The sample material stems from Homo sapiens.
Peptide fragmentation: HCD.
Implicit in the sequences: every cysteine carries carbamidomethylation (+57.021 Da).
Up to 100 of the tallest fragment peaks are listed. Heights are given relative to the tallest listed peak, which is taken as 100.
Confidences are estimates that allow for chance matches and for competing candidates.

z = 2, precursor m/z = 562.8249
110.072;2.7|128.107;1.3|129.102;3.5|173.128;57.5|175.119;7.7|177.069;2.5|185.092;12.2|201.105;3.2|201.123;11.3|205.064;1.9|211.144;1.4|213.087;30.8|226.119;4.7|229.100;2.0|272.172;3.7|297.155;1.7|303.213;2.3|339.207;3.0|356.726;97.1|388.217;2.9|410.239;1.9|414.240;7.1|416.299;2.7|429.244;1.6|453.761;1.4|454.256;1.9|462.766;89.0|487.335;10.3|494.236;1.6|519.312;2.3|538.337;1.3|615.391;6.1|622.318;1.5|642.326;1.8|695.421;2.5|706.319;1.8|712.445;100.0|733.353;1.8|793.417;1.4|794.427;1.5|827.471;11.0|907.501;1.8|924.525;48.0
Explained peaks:
- 175.12: y1 +R
- 303.21: y2 +K
- 416.30: y3 +L
- 487.34: y4 +A
- 615.39: y5 +Q
- 712.45: y6 +P
- 356.73: y6 2+
- 827.47: y7 +D
- 414.24: y7 2+
- 924.53: y8 +P
- 462.77: y8 2+
- 519.31: y9 2+ +L
- 201.12: b2 +SL
- 695.42: y6-NH3
- 907.50: y8-NH3
- 453.76: y8-H2O 2+
- 454.26: y8-NH3 2+
- 173.13: a2
- 185.09: PD-CO internal
- 211.14: LP internal
- 213.09: PD internal
- 226.12: PQ internal
- 297.16: PQA internal
- 410.24: PQAL internal
- 538.34: PQALK internal
- 622.32: PDPQAL internal
Best candidate: SLPDPQALKR [0.99]
Modifications: none; Molecular formula: C49H85N15O15; Share of listed intensity explained: 93%; Backbone bonds with an ion: 9 of 9; From protein: Progranulin (GRN, P28799); Organism: Homo sapiens; Measured neutral mass: 1123.635 Da; Stretches of unproven order: none